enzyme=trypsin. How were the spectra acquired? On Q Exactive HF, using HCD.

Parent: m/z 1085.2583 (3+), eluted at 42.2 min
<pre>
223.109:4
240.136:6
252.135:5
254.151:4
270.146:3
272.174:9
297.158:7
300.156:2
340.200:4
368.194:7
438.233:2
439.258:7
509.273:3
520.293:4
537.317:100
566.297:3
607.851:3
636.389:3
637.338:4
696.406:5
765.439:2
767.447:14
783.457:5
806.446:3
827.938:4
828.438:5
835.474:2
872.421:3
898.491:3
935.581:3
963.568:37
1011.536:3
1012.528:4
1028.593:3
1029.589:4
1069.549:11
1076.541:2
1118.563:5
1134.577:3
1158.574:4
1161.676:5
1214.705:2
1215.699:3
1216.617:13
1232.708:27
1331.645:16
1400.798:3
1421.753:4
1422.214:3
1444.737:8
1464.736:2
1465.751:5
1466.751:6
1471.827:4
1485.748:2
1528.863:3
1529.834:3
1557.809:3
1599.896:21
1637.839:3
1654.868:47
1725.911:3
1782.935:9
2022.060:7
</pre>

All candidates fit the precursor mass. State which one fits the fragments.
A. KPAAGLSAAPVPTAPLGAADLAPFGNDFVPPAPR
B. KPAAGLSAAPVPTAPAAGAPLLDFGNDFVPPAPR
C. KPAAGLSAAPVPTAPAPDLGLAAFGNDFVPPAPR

Best fit: B
The counts of b and y ions that match are 15 for A, 26 for B and 16 for C.

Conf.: secure, 99%
Fragment matches: 240.136: internal PAA | 252.135: internal PTA-H2O | 270.146: internal PTA | 272.174: y2 | 297.158: internal PAAG | 368.194: internal PAAGA | 439.258: internal PLLD | 509.273: internal PTAPAA | 520.293: y5-NH3 | 537.317: y5 | 607.851: b14-H2O^2+ | 636.389: y6 | 696.406: b8 | 767.447: b9 | 783.457: y7 | 827.938: y15^2+ | 828.438: y15^2+ M+1 | 898.491: y8 | 963.568: b11 | 1011.536: y20^2+ | 1012.528: y9 | 1069.549: y10 | 1161.676: b13 | 1214.705: b14-H2O | 1215.699: b14-H2O M+1 | 1216.617: y11 | 1232.708: b14 | 1331.645: y12 | 1400.798: b16 | 1444.737: y13 | 1471.827: b17 | 1528.863: b18 | 1557.809: y14 | 1599.896: b19 | 1637.839: y15-NH3 | 1654.868: y15 | 1725.911: y16 | 1782.935: y17 | 2022.060: y20